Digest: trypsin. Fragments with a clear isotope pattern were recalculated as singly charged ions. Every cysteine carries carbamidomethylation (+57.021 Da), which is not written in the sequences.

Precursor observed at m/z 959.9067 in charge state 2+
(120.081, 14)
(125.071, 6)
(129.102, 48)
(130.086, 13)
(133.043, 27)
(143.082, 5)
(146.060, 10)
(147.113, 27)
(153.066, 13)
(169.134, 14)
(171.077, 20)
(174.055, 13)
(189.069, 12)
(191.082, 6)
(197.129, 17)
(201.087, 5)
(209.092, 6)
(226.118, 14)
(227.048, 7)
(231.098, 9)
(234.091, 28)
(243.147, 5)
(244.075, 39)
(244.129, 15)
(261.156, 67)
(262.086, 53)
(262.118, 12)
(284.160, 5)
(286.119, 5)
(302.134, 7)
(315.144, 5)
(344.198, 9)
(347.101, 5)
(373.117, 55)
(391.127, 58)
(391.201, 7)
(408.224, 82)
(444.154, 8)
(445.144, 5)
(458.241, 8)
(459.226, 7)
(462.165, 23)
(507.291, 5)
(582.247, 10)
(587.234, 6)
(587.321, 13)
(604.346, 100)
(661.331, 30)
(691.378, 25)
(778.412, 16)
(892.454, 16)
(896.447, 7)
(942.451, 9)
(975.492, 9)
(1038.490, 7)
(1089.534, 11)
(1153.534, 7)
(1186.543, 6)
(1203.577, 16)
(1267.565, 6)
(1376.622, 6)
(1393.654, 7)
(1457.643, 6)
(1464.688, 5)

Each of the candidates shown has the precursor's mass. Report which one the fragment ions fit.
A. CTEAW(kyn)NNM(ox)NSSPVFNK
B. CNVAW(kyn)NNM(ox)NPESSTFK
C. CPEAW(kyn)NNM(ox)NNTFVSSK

A, peptide CTEAW(kyn)NNM(ox)NSSPVFNK. Totals of matched b and y ions: 14 for A, 1 for B and 2 for C.

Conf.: 90%
Marked peaks: 604.346 y5, 408.224 y3, 261.156 y2, 391.127 b3, 373.117 b3-H2O, 262.086 b2, 129.102 y1-H2O, 244.075 b2-H2O, 234.091 a2, 147.113 y1, 133.043 a1, 691.378 y6, 462.165 b4, 197.129 internal PV, 892.454 y8, 778.412 y7, 1203.577 y11-CH4SO, 244.129 y2-NH3, 169.134 internal PV-CO, 120.081 imm F, 130.086 y1-NH3, 587.321 y5-NH3, 262.118 internal AW(kyn), 1089.534 y10-CH4SO, 975.492 y9-CH4SO, 231.098 internal TE, 344.198 internal PVF, 458.241 internal PVFN, 444.154 b4-H2O, 302.134 internal TEA, 1393.654 y12-CH4SO, 391.201 y3-NH3, 1153.534 y10, 1267.565 y11, 1457.643 y12, 507.291 y4, 1464.688 y13-CH4SO, 201.087 internal EA, 243.147 y2-H2O, 284.160 internal SPV